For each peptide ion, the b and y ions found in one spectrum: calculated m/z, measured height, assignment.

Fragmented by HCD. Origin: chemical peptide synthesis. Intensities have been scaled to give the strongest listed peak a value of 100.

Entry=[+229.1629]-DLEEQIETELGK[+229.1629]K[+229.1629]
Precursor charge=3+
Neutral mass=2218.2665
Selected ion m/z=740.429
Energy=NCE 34
345.197   41 (b1+)
367.270   9 (y2++)
376.276   100 (y1+)
395.781   27 (y3++)
452.323   55 (y4++)
458.281   37 (b2+)
516.845   12 (y5++)
567.368   52 (y6++)
587.324   38 (b3+)
631.890   25 (y7++)
688.432   13 (y8++)
716.366   33 (b4+)
752.461   37 (y9++)
790.555   48 (y3+)
816.982   27 (y10++)
844.425   59 (b5+)
881.504   10 (y11++)
903.639   13 (y4+)
922.506   29 (b12++)
938.046   32 (y12++)
957.509   29 (b6+)
1086.552   28 (b7+)
1133.729   11 (y6+)
1262.772   12 (y7+)
1375.856   10 (y8+)

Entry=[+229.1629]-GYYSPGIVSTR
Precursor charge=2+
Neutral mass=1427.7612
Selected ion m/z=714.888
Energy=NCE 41
175.119   75 (y1+)
276.167   12 (y2+)
287.192   46 (b1+)
363.199   12 (y3+)
450.255   56 (b2+)
462.267   10 (y4+)
575.351   4 (y5+)
613.318   49 (b3+)
632.373   7 (y6+)
700.350   67 (b4+)
729.425   31 (y7+)
797.403   4 (b5+)
816.457   16 (y8+)
854.425   100 (b6+)
967.509   24 (b7+)
979.521   19 (y9+)
1066.577   4 (b8+)
1142.584   8 (y10+)

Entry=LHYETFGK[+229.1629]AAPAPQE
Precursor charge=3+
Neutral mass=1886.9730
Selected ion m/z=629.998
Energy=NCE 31
148.060   17 (y1+)
251.150   46 (b2+)
276.119   8 (y2+)
373.172   75 (y3+)
414.214   15 (b3+)
444.209   4 (y4+)
541.262   10 (y5+)
543.256   4 (b4+)
603.329   22 (b8++)
638.848   35 (b9++)
674.367   100 (b10++)
722.893   10 (b11++)
758.411   46 (b12++)
870.967   3 (b14++)

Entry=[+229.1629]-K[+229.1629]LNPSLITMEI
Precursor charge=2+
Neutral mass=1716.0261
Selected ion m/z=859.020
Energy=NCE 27
261.145   6 (y2+)
392.185   3 (y3+)
493.233   7 (y4+)
499.824   10 (b5++)
556.366   37 (b6++)
612.908   68 (b7++)
663.431   96 (b8++)
700.512   3 (b2+)
728.952   23 (b9++)
793.473   100 (b10++)
814.555   11 (b3+)
903.486   3 (y8+)
1111.724   8 (b6+)
1224.808   12 (b7+)
1325.856   4 (b8+)